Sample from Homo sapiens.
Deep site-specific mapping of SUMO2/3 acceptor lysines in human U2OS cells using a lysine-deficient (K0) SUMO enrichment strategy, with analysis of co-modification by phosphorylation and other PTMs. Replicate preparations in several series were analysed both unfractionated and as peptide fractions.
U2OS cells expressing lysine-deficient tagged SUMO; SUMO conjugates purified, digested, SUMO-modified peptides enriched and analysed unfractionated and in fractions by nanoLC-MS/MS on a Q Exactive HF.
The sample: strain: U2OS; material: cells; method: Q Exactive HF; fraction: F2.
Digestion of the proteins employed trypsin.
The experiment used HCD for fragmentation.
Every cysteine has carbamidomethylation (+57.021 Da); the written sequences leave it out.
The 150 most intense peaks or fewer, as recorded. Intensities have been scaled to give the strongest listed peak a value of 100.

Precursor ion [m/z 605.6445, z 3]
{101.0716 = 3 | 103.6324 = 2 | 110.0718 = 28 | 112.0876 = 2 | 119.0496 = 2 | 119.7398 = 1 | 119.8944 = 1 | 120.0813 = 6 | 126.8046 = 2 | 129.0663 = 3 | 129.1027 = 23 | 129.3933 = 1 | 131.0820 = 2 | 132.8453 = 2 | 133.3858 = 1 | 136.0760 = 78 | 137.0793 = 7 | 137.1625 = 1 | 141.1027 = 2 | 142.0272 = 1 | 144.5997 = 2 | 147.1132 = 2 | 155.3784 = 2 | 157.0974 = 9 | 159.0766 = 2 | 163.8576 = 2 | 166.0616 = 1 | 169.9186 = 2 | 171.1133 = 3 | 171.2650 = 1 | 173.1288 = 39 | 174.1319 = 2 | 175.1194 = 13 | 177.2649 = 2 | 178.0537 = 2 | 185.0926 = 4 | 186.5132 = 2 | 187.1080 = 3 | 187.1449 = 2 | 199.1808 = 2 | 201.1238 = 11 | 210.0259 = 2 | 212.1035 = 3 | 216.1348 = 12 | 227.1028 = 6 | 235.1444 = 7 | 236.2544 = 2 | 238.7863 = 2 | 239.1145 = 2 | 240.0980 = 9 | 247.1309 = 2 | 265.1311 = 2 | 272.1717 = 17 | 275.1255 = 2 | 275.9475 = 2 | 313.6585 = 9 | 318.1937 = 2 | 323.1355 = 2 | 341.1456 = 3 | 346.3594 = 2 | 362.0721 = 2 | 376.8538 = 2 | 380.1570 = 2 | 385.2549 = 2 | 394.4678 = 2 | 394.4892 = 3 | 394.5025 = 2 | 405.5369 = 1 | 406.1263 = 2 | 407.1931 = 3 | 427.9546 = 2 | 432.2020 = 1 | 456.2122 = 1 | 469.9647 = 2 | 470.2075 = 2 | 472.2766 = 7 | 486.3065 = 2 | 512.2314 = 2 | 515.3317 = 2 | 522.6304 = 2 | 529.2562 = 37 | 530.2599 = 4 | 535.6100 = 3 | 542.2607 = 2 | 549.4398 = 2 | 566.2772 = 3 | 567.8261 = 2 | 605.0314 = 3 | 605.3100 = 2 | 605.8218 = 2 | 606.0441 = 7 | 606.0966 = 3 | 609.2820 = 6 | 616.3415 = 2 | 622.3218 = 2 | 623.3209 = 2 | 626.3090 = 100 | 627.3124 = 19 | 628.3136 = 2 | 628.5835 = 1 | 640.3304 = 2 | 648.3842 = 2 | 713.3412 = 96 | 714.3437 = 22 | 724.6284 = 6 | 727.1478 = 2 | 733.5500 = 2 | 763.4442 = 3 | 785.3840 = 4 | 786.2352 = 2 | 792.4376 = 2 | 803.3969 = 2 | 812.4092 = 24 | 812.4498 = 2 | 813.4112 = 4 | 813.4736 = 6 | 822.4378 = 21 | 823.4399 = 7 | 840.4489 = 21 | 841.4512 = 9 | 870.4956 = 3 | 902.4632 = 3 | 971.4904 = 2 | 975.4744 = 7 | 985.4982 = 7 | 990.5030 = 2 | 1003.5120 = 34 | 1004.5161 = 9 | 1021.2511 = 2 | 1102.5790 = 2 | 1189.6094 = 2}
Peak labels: 112.0876 (immonium R-NH3), 136.0760 (immonium Y), 137.0793 (immonium Y iso1), 157.0974 (internal-SP-CO), 173.1288 (a2), 174.1319 (a2 iso1), 175.1194 (y1), 185.0926 (internal-SP), 187.1080 (internal-VS), 201.1238 (b2), 216.1348 (internal-SK), 227.1028 (internal-PE), 265.1311 (y4++), 272.1717 (y2), 313.6585 (y5++), 432.2020 (y3), 512.2314 (y4-NH3), 529.2562 (y4), 530.2599 (y4 iso1), 609.2820 (y5-NH3), 626.3090 (y5), 627.3124 (y5 iso1), 628.3136 (y5 iso2), 713.3412 (y6), 714.3437 (y6 iso1), 812.4092 (y7), 812.4498 (a8), 813.4112 (y7 iso1), 822.4378 (b8-H2O), 823.4399 (b8-H2O iso1), 840.4489 (b8), 841.4512 (b8 iso1), 975.4744 (y8), 985.4982 (b9-H2O), 1003.5120 (b9), 1004.5161 (b9 iso1), 1102.5790 (b10), 1189.6094 (b11)
Peptide call: SLSKPEPTYVSPPCPR
Match confidence: 99%
Modified residues: only the fixed ones
Formula: C80H127N21O25S
Calculated monoisotopic mass: 1813.9033 Da
Mass error: +4.6 ppm
Bond coverage: 9 of 15
Protein match: Treslin (TICRR, Q7Z2Z1)
Position in protein: 1613-1628
Species: Homo sapiens
Precursor neutral mass: 1813.912 Da